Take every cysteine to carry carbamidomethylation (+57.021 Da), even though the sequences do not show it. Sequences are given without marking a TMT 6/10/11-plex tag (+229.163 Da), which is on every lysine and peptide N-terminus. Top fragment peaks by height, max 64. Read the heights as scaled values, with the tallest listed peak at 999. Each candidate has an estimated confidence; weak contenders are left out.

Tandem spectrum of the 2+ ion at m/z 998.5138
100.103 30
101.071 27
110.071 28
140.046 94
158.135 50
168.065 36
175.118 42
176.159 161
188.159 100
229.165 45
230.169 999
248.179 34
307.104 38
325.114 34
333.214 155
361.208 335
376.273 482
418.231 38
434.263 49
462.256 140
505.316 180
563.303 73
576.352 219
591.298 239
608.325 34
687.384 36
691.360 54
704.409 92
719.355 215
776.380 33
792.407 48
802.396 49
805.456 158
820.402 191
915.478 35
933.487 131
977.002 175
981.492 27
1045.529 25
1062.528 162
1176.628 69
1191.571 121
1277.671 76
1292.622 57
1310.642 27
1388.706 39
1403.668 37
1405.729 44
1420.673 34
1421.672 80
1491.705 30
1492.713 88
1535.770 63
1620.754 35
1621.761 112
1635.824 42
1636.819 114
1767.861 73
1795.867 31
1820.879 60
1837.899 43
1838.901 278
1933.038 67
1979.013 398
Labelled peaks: 101.071 imm Q, 230.169 cleaved tag, 333.214 a1, 361.208 b1, 376.273 y1, 434.263 a2, 462.256 b2, 505.316 y2, 563.303 a3, 576.352 y3, 591.298 b3, 687.384 y4-NH3, 691.360 a4, 704.409 y4, 719.355 b4, 792.407 a5, 802.396 b5-H2O, 805.456 y5, 820.402 b5, 915.478 b6-H2O, 933.487 b6, 1045.529 y7-H2O, 1062.528 b7, 1176.628 y8, 1191.571 b8, 1277.671 y9, 1292.622 b9, 1388.706 y10-NH3, 1405.729 y10, 1420.673 b10, 1491.705 b11, 1620.754 b12, 1635.824 y12
Top candidate: MTQ(deam)QTLEETQAEK
Confidence in the match: 99%
Competing matches: none found
Theoretical neutral mass: 1995.0236 Da
Mass error: -5.3 ppm
Share of listed intensity explained: 65%
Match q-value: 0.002
Organism: Nematostella vectensis
Neutral mass: 1995.013 Da

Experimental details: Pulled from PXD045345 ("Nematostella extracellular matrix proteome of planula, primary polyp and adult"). Taxon: Nematostella vectensis. The sample: material: decellularized mesoglea (extracellular matrix). Proteins were proteolysed with trypsin. Tandem mass spectra were obtained on Q Exactive.